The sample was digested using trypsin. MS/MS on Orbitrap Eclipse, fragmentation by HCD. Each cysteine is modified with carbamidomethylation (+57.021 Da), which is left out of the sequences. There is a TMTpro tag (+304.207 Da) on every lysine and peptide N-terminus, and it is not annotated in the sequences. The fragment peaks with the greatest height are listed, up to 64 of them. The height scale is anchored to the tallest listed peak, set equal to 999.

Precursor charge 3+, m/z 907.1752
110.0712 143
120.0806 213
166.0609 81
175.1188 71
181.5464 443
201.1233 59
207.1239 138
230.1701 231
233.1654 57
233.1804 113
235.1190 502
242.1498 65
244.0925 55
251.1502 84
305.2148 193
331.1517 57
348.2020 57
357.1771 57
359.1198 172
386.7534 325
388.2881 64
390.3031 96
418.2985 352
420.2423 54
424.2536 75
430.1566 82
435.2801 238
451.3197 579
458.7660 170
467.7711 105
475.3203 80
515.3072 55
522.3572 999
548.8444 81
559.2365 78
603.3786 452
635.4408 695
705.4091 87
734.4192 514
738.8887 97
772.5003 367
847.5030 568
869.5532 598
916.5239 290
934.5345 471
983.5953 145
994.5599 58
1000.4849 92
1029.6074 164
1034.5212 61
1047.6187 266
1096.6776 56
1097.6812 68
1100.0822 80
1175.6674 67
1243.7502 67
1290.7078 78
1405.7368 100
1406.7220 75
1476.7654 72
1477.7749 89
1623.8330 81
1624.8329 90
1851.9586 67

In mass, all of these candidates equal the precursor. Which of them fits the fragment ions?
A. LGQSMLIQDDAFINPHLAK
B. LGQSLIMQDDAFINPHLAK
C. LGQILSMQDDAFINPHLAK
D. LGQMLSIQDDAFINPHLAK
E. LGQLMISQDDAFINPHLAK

Candidate D. Per candidate, the matched b and y ions number 21 for A, 20 for B, 20 for C, 23 for D and 21 for E.

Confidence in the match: 99%
Peaks accounted for: y1 451.3197, y2 522.3572, y3 635.4408, y4 772.5003, y4++ 386.7534, y5 869.5532, y5++ 435.2801, y6 983.5953, y7 1096.6776, y7++ 548.8444, y8 1243.7502, b1 418.2985, b2 475.3203, b3 603.3786, b4 734.4192, b5 847.5030, b6 934.5345, b7 1047.6187, b8 1175.6674, b9 1290.7078, b10 1405.7368, b11 1476.7654, b12 1623.8330, b6-H2O 916.5239, b7-H2O 1029.6074, b16-NH3++ 1034.5212, a1 390.3031, int LS 201.1233, int PH-CO 207.1239, int PH 235.1190, int IQ 242.1498, int QD 244.0925, int HL 251.1502, int PHL 348.2020, int IQD 357.1771, int QDD 359.1198, int QDDA 430.1566, immonium H 110.0712, immonium F 120.0806, cleaved tag 305.2148, y7 isotope 1097.6812, b11 isotope 1477.7749, b12 isotope 1624.8329